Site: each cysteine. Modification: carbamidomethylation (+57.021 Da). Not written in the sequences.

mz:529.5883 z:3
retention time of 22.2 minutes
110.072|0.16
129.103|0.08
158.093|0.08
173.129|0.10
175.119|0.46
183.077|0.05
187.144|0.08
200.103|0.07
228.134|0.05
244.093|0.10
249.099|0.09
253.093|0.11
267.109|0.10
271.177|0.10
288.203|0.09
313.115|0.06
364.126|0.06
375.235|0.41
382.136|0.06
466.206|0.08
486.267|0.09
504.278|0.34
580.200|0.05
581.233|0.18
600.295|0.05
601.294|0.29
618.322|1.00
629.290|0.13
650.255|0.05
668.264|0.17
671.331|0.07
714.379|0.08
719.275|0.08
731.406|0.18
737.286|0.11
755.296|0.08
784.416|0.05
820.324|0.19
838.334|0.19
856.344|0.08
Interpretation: AQEHDSSTLNESIR
Conf.: 0.99
PTMs: none | Mass error: +6.2 ppm | Backbone bonds with an ion: 11 of 13 | Species: Mus musculus | Neutral mass: 1585.743 Da | Residues the ladder does not order: A1-Q2, E3-H4
Ion assignments: y1 = 175.119, y2 = 288.203, y3 = 375.235, y4 = 504.278, y5 = 618.322, y6 = 731.406, b2 = 200.103, b4 = 466.206, b5 = 581.233, b6 = 668.264, b7 = 755.296, b8 = 856.344, y1-NH3 = 158.093, y2-NH3 = 271.177, y4-H2O = 486.267, y5-NH3 = 601.294, y6-NH3 = 714.379, b2-NH3 = 183.077, b6-H2O = 650.255, b7-H2O = 737.286, b8-H2O = 838.334, int LN = 228.134, int NE = 244.093, int EH-H2O = 249.099, int HD = 253.093, int EH = 267.109, int EHD-H2O = 364.126, int EHD = 382.136, immonium H = 110.072

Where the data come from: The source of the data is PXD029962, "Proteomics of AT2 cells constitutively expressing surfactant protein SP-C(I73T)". organism=Mus musculus. Recorded for this sample: strain: C57BL/6J; material: isolated lung alveolar type 2 cells; genotype: Sftpc I73T knock-in (I73T/CreERT). The sample was digested using trypsin. Instrument used: Q Exactive HF. Fragmentation used: HCD.